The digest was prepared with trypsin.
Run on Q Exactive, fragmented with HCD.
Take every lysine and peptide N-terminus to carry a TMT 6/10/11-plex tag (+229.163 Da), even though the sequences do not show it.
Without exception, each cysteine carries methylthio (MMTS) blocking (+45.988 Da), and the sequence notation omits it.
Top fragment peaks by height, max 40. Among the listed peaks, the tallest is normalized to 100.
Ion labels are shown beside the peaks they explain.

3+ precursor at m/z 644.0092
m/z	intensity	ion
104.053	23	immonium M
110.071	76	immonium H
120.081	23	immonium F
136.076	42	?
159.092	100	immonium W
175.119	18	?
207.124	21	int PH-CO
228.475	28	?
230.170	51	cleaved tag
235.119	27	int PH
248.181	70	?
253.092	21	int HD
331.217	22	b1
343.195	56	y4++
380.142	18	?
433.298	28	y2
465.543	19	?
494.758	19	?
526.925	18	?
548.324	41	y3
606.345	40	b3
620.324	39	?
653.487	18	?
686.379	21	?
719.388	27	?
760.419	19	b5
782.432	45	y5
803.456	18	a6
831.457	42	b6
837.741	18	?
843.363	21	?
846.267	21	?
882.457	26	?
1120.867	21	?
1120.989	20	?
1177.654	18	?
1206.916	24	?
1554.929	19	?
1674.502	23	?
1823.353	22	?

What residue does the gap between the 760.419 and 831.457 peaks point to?
The gap equals 71.038 and corresponds to alanine (A), which has a residue mass of 71.037.

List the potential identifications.
TFQPGAWMPHDGK (99%)

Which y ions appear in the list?
y2, y3, y4 and y5.